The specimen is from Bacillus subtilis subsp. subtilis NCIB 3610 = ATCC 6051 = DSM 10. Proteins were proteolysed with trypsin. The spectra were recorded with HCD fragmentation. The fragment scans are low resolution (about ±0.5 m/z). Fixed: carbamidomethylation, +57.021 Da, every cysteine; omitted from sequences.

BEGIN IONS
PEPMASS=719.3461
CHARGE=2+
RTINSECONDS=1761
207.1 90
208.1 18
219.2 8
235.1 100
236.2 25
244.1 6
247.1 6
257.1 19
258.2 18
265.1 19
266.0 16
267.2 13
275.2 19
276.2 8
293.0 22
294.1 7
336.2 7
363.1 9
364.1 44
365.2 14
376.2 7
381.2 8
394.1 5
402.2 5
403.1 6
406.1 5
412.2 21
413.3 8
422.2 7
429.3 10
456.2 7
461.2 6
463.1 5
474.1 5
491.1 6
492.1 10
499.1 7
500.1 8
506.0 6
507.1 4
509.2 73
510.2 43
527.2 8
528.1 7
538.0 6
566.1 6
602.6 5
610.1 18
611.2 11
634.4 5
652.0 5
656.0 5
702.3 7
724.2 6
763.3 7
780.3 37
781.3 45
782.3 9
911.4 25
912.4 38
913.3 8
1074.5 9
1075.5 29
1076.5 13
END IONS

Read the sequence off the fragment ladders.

With a charge of 2+, the precursor at m/z 719.3461 amounts to 1436.678 Da as a neutral molecule.

For the y series, read from the C-terminus and start from water plus a proton (19.018):
y2 275.2: +256.2 = maybe K/Q + K/Q
y3 412.2: +137.0 = H
y4 509.2: +97.0 = P
y5 610.1: +100.9 = T
y7 780.3: +170.2 = a gap, perhaps A + V, or G + L/I
y9 1074.5: +294.2 = a gap, perhaps F + F, or F + M(+15.99), or M + Y, or M(+15.99) + M(+15.99)
What is left from the last y ion to MH+: 363.2 = unidentified residues

We read the b series from the N-terminus, starting from a proton (1.007):
b2 235.1: +234.1 = a gap, perhaps A + Y, or F + S, or H + P, or M(+15.99) + S
b3 364.1: +129.0 = E
b4 527.2: +163.1 = Y

b 527.2 plus y 780.3 differs from the neutral mass plus two protons by 131.2 = M

So far the sequence reads (234.1 Da)EYM(170.2 Da)TPH(256.2 Da), with masses in place of the unread parts.

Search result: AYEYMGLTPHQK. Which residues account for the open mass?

234.1: AY, 234.100 by calculation
170.2: GL, 170.106 by calculation
256.2: QK, 256.154 by calculation
Its calculated mass is 1436.676 Da, and the precursor gives 1436.678.

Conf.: 99%
Identified fragments: b2 (235.1), a2 (207.1), y4 (509.2), b3 (364.1), y7 (780.3), y8 or b8-18 (911.4), y3 (412.2), y2 (275.2), y2-18 (257.1), y5 (610.1), b3 isotope (365.2), y4-17 (492.1), y9 (1074.5), b4 (527.2), y3 isotope (413.3), y8^2+ (456.2), y7-17 (763.3), a3 (336.2), a4 (499.1), y4-18 (491.1), y3-18 (394.1)